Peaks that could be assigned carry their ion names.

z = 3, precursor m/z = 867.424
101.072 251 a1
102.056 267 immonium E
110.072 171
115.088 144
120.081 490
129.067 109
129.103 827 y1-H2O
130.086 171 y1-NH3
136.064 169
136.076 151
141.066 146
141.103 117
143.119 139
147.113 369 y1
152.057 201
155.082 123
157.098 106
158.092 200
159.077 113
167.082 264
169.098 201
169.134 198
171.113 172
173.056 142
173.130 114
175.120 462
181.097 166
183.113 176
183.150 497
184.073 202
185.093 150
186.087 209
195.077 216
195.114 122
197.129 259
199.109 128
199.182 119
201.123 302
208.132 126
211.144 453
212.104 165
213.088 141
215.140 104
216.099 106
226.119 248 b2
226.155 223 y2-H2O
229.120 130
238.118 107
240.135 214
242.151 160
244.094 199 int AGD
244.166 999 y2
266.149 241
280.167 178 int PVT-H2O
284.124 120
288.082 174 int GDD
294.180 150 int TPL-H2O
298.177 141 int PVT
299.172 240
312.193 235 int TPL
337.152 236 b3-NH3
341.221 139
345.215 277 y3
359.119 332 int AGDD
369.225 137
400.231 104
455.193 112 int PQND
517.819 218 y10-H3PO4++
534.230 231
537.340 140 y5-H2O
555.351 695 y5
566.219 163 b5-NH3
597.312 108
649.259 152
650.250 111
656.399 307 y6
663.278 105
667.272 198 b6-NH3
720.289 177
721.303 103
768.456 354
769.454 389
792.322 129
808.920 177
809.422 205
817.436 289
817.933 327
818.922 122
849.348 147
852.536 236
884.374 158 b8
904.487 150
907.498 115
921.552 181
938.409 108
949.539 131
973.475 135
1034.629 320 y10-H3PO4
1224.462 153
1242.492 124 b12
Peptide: QPQNDTAEAGDDLIIS(ph)PVTPLTPK
Assignment confidence: 0.90
Other candidates: -
Calculated mass: 2599.2418 Da | Matched intensity: 36% | Protein match: Uncharacterized protein (NCU07192, Q1K5V2) | Residues: 194-217 | Order not fixed by the main ion series: Q1-P2, Q3-E8, A9-D12, L13-V18, P20-L21

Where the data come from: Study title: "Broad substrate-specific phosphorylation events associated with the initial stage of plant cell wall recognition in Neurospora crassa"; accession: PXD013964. Organism of origin: Neurospora crassa. Enzyme: trypsin. Measurements were performed with Q Exactive as the instrument.